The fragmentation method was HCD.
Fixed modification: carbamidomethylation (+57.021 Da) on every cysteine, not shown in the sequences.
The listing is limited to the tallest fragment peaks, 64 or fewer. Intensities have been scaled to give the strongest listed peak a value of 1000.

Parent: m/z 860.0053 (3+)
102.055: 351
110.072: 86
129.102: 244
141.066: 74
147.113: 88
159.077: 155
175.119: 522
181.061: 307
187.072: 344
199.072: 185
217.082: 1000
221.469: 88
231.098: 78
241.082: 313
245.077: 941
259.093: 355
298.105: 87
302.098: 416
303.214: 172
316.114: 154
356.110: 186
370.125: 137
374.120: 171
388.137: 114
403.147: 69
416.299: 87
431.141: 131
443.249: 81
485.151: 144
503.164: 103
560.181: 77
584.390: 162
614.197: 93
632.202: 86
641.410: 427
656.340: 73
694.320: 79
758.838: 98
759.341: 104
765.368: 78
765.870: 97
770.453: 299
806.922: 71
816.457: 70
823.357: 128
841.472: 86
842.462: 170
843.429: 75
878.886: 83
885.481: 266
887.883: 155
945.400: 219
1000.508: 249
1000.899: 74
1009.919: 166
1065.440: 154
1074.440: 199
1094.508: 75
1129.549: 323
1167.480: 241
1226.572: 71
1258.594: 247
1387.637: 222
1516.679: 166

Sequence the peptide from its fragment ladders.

Taking the precursor at m/z 860.0053 with its charge of 3+, we get a neutral mass of 2576.994 Da.

y fragments, read from the C-terminus, starting with one water and one proton (19.018):
y1 175.119: +156.101 = R
y2 303.214: +128.095 = K
y3 416.299: +113.085 = L/I
y5 584.390: +168.091 = possibly A + P
y6 641.410: +57.020 = G
y7 770.453: +129.043 = E
y8 885.481: +115.028 = D
y9 1000.508: +115.027 = D
y10 1129.549: +129.041 = E
y11 1258.594: +129.045 = E
y12 1387.637: +129.043 = E
y13 1516.679: +129.042 = E
From the last y ion to the whole peptide (MH+): 1061.32 = an open gap

b ions read from the N-terminal end; the starting point is a proton (1.007):
b2 245.077: +244.070 = possibly D + E, or M(+15.99) + P
b3 302.098: +57.021 = G
b4 431.141: +129.043 = E
b5 560.181: +129.040 = E

The complement of y 1516.679 lies 502.15 from b 560.181: an open gap

Partial sequence: <gap 244.070>GEE<gap 502.15>EEEEDDEG<gap 168.091>LKR. I and L are not distinguished.

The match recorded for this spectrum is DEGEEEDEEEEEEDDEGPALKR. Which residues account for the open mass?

244.070 = DE (calculated 244.070)
502.15 = EDEE (calculated 502.155)
168.091 = PA (calculated 168.090)
Peptide mass: 2577.000 Da (calculated).

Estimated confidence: 99%
Annotated peaks:
y1	175.12
y2	303.21
y3	416.30
y5	584.39
y6	641.41
y7	770.45
y8	885.48
y9	1000.51
y10	1129.55
y11	1258.59
y12	1387.64
y12 2+	694.32
y13	1516.68
y13 2+	758.84
y14 2+	823.36
y15 2+	887.88
y16 2+	945.40
y17 2+	1009.92
y18 2+	1074.44
y20 2+	1167.48
b2	245.08
b3	302.10
b4	431.14
b5	560.18
y15-H2O 2+	878.89
y18-H2O 2+	1065.44
a2	217.08
a4	403.15
internal EG-CO	159.08
internal EG	187.07
internal EE-CO	231.10
internal EE-H2O	241.08
internal EE	259.09
internal EGE-H2O	298.11
internal EGE	316.11
internal EED-H2O	356.11
internal EEE-H2O	370.13
internal EED	374.12
internal EEE	388.14
internal EEED	503.16
imm(E)	102.06
y13 2+ iso1	759.34